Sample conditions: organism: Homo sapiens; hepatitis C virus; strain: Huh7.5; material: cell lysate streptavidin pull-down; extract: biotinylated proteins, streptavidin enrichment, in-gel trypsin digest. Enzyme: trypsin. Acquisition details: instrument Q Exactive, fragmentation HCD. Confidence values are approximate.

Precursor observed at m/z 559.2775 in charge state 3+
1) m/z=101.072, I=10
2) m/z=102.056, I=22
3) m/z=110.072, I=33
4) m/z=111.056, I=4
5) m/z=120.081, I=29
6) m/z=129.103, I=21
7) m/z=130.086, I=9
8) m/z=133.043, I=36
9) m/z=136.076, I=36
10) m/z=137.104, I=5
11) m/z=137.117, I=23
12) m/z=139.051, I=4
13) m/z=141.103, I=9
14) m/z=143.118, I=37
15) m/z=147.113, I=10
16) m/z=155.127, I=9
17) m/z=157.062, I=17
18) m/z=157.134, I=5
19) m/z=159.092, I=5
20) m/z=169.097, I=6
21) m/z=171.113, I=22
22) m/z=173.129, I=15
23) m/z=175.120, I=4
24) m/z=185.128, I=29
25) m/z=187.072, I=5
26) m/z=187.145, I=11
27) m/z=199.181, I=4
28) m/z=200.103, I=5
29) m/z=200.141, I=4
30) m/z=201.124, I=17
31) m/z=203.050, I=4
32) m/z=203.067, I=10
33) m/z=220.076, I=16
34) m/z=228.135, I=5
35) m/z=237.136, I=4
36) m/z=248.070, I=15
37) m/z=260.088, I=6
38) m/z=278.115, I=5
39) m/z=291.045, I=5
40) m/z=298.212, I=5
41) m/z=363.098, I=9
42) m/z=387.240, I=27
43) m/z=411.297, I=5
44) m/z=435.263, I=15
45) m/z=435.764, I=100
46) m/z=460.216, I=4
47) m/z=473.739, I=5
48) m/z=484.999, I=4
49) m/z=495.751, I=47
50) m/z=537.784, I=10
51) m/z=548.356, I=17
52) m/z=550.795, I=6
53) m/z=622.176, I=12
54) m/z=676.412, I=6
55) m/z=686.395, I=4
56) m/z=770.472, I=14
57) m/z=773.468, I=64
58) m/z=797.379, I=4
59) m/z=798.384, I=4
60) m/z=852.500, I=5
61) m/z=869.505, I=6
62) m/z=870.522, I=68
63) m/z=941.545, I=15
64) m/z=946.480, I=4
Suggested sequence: C[+57.0215]SDSDGLAPPQHLIR[+10.0083] (confidence 99%)
Elemental formula: C63[13C]6H112N18[15N]4O24S
Monoisotopic mass: 1674.8023 Da
Explained intensity: 56%
Bonds covered: 10 of 14
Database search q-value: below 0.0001
Observed mass: 1674.811 Da
Assignments:
435.764  y7^2+
870.522  y7
773.468  y6
143.118  GL-28 internal
133.043  a1
110.072  immonium H
185.128  y1
387.240  y6^2+
171.113  GL internal
548.356  y4
220.076  a2
248.070  b2
622.176  b6
101.072  immonium Q
203.067  SD internal
141.103  AP-28 internal
363.098  b3
676.412  y5
260.088  SDG internal
169.097  AP internal
411.297  y3
298.212  y2
686.395  PPQHLI internal